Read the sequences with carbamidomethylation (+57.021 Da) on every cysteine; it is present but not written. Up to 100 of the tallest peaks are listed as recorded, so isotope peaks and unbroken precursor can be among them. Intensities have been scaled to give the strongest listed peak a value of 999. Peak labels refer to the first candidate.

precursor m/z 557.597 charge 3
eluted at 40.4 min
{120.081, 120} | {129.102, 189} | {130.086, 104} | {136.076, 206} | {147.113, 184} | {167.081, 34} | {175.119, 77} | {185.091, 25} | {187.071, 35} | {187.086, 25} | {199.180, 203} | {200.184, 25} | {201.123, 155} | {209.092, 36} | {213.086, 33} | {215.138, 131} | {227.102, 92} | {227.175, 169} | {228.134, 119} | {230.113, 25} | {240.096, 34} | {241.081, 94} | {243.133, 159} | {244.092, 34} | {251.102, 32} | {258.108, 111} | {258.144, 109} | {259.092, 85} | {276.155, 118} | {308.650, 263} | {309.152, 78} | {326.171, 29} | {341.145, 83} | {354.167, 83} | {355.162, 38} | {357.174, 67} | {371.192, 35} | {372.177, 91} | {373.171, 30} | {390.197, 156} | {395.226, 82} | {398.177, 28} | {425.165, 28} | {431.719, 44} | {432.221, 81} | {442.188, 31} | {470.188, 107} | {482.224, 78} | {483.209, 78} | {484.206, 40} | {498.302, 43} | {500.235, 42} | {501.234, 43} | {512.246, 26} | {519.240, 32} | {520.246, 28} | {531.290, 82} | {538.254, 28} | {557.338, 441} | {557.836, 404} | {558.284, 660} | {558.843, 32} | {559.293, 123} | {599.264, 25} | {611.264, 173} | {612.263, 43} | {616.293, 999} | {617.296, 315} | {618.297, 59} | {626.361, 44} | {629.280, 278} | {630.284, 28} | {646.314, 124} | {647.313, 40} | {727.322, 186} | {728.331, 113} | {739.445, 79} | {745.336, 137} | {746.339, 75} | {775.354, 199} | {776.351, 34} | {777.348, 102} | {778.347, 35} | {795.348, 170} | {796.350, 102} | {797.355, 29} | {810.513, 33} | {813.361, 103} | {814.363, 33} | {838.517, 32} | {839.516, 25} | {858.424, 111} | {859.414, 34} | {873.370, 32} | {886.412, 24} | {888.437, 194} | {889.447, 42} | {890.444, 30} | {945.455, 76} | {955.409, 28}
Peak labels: 147.113 -> y1, 276.155 -> y2, 390.197 -> y3, 519.240 -> y4, 616.293 -> y5, 308.650 -> y5++, 745.336 -> y6, 373.171 -> y6++, 858.424 -> y7, 945.455 -> y8, 258.108 -> b2, 371.192 -> b3, 500.235 -> b4, 629.280 -> b5, 813.361 -> b7, 129.102 -> y1-H2O, 130.086 -> y1-NH3, 258.144 -> y2-H2O, 501.234 -> y4-H2O, 599.264 -> y5-NH3, 727.322 -> y6-H2O, 240.096 -> b2-H2O, 241.081 -> b2-NH3, 354.167 -> b3-NH3, 482.224 -> b4-H2O, 483.209 -> b4-NH3, 611.264 -> b5-H2O, 795.348 -> b7-H2O, 230.113 -> a2, 167.081 -> internal-PS-H2O, 185.091 -> internal-PS, 201.123 -> internal-SL, 209.092 -> internal-EP-H2O, 215.138 -> internal-EI-CO, 227.102 -> internal-EP, 243.133 -> internal-EI, 244.092 -> internal-EN, 259.092 -> internal-EE, 341.145 -> internal-PEN, 372.177 -> internal-EIE, 470.188 -> internal-EPEN, 309.152 -> y5++ isotope, 612.263 -> b5-H2O isotope, 617.296 -> y5 isotope, 618.297 -> y5 2nd isotope, 630.284 -> b5 isotope, 728.331 -> y6-H2O isotope, 746.339 -> y6 isotope, 796.350 -> b7-H2O isotope, 797.355 -> b7-H2O 2nd isotope, 814.363 -> b7 isotope
Hits:
#1 QEIEEPSLEPENEK | 0.99
Calculated mass: 1669.7683 Da; Bonds covered: 12 of 13; Source protein: Scaffold attachment factor B1 (SAFB, Q15424); Protein positions: 203-216; Order taken from the database: Q1-E2

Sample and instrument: The sample was sourced from Homo sapiens. Experimental condition: strain: K562; treatment: none (nuclear proteome); extract: nuclear extract, FASP digest; method: label-free, SAX fractionation; fraction: SAX pH 3. Tandem mass spectra were obtained by HCD.